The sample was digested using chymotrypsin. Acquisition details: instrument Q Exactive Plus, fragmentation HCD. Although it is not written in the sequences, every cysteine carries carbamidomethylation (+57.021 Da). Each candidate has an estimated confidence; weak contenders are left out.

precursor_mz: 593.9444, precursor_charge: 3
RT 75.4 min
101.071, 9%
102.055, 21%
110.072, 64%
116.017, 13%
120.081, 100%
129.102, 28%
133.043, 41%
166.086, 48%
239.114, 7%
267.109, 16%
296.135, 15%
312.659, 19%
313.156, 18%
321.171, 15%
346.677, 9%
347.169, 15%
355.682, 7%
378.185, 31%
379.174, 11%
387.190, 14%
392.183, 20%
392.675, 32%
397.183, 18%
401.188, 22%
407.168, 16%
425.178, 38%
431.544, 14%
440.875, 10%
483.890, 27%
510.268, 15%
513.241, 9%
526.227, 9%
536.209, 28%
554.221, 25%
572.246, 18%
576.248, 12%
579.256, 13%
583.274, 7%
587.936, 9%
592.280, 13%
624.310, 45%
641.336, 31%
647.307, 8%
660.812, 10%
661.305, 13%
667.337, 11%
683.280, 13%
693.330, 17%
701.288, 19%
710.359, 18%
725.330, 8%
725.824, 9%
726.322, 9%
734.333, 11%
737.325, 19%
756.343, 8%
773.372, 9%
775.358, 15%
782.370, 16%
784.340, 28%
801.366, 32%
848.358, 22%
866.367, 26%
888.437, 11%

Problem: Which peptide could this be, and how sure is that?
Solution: QERINCLEGTHEFF [99%]

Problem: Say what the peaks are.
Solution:
* 101.07 = a1
* 102.06 = Imm-E
* 110.07 = Imm-H
* 120.08 = Imm-F
* 133.04 = Imm-C(cam)
* 166.09 = y1
* 239.11 = internal TH
* 267.11 = internal HE
* 296.14 = internal GTH
* 312.66 = b5-NH3²⁺
* 313.16 = y2
* 321.17 = b5²⁺
* 392.18 = b6-H2O²⁺
* 392.68 = b6-NH3²⁺
* 397.18 = b3-NH3
* 401.19 = b6²⁺
* 425.18 = internal EGTH
* 510.27 = b4-NH3
* 513.24 = b8-H2O²⁺
* 579.26 = y4
* 587.94 = parent-H2O³⁺
* 592.28 = b10-H2O²⁺
* 624.31 = b5-NH3
* 641.34 = b5
* 660.81 = b11-H2O²⁺
* 661.31 = b11-NH3²⁺
* 725.33 = b12-H2O²⁺
* 725.82 = b12-NH3²⁺
* 726.32 = b12-NH3²⁺+i
* 734.33 = b12²⁺
* 737.33 = y6
* 773.37 = a6
* 784.34 = b6-NH3
* 801.37 = b6
* 848.36 = y7-H2O
* 866.37 = y7

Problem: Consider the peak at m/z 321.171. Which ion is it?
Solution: Identity of m/z 321.171: b5²⁺ - the first 5 residues (QERIN), charge 2+.